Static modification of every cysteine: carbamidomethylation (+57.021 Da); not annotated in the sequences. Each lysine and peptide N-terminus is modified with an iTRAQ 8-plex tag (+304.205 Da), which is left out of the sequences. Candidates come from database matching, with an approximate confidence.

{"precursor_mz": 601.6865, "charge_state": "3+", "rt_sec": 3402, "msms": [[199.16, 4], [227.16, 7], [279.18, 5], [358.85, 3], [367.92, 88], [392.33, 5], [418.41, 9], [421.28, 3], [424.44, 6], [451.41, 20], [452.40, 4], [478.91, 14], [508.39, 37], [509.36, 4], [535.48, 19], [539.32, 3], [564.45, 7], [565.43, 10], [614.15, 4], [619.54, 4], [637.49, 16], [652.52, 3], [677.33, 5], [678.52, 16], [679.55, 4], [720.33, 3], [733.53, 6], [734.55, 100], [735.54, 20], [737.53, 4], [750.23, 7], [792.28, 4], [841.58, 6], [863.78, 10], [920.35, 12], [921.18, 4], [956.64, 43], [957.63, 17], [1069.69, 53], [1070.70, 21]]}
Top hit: LFLYDLPEGK
Estimated confidence: almost certain, 99%
PTMs: only the fixed ones | Elemental formula: C72[13C]14H135N17[15N]2O22 | Precursor error: -3.5 ppm | Cleavages seen: 9 of 9 | Source protein: Serine/threonine-protein kinase MRCK beta (Cdc42bpb, Q7TT49) | Position in protein: 1127-1136
Annotated peaks: y4^2 at 367.92, b1 at 418.41, y5^2 at 424.44, y1 at 451.41, y1 13C at 452.40, b5^2 at 478.91, y2 at 508.39, y2 13C at 509.36, b6^2 at 535.48, b2 at 565.43, y3-H2O at 619.54, y3 at 637.49, b3 at 678.52, b3 13C at 679.55, y4 at 734.55, y4 13C at 735.54, b4 at 841.58, b5 at 956.64, b5 13C at 957.63, b6 at 1069.69, b6 13C at 1070.70

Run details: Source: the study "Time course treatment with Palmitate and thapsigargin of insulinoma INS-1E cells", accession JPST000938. Sample: Rattus rattus. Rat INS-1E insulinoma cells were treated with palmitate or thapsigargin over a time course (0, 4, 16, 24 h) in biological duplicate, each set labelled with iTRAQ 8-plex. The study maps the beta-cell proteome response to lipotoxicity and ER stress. Sample conditions: material: INS-1E insulinoma cells; strain: INS-1E. The enzyme used for digestion was trypsin. Data were collected with CID fragmentation on LTQ Orbitrap Velos. MS2 resolution: low (0.5 m/z tolerance).